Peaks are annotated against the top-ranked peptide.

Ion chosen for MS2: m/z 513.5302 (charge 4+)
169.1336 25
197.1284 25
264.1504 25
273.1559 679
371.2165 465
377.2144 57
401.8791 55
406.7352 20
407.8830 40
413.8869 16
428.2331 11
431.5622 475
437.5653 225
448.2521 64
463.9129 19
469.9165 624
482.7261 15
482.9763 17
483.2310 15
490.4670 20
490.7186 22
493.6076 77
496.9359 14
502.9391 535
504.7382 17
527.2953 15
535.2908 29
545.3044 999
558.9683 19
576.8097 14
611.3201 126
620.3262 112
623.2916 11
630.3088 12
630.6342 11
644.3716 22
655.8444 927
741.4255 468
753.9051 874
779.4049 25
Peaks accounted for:
* 545.3044 = y5
* 655.8444 = b13^2+
* 753.9051 = b15^2+
* 273.1559 = y5^2+
* 469.9165 = b14^3+
* 502.9391 = b15^3+
* 741.4255 = y7
* 371.2165 = y7^2+
* 437.5653 = b13^3+
* 611.3201 = b12-H2O^2+
* 620.3262 = b12^2+
* 448.2521 = y4
* 377.2144 = y3
* 535.2908 = b16^3+
* 264.1504 = y5-H2O^2+
* 197.1284 = internal-PV
* 169.1336 = internal-PV-CO
* 644.3716 = y6
* 406.7352 = y8^2+
* 558.9683 = b17^3+
* 413.8869 = b12^3+
* 527.2953 = y5-H2O
* 576.8097 = b11^2+
Rank 1: RGPELSRAPTSSAPVPATTR
ID confidence: good
Modifications: none; Chemical formula: C86H147N29O29; Calculated monoisotopic mass: 2050.0919 Da; Precursor mass error: -0.1 ppm; Share of listed intensity explained: 88%; Cleavages seen: 7 of 19; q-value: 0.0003; Observed mass: 2050.092 Da; Residues whose order the peaks leave open: R1-S11, T18-R20

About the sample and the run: The sample was obtained from Mus musculus. Conditions of this sample: run type: fraction series; strain: C57BL/6; material: hippocampus; extract: synaptosome fraction; treatment: DSSO cross-linking; fraction: SCX fraction 19. Digestion was done with trypsin. The measurements used LTQ Orbitrap Elite as the mass spectrometer and CID for fragmentation.